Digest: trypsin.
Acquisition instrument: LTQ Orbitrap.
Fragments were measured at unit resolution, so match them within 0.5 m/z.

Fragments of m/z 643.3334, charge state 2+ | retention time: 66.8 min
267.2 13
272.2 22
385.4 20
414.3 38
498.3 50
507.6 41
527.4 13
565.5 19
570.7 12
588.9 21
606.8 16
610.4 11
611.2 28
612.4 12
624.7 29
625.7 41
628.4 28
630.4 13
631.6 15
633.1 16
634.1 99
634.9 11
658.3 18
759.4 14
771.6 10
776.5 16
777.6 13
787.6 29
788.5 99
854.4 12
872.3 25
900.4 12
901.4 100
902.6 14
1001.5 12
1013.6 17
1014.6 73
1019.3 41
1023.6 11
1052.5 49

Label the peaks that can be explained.
mz,ion
901.4,y7
634.1,prec-H2O(2+)
788.5,y6
1014.6,y8
498.3,b5
1019.3,b9
507.6,y8(2+)
414.3,y3
628.4,y5
272.2,b3
385.4,b4
658.3,b6
902.6,y7 iso1
759.4,b7
527.4,y4
267.2,y2
1001.5,b9-H2O
854.4,b8-H2O
610.4,y5-H2O

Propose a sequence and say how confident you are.
DGVILC(cam)TLM(ox)NK(+6)
Match probability: 99%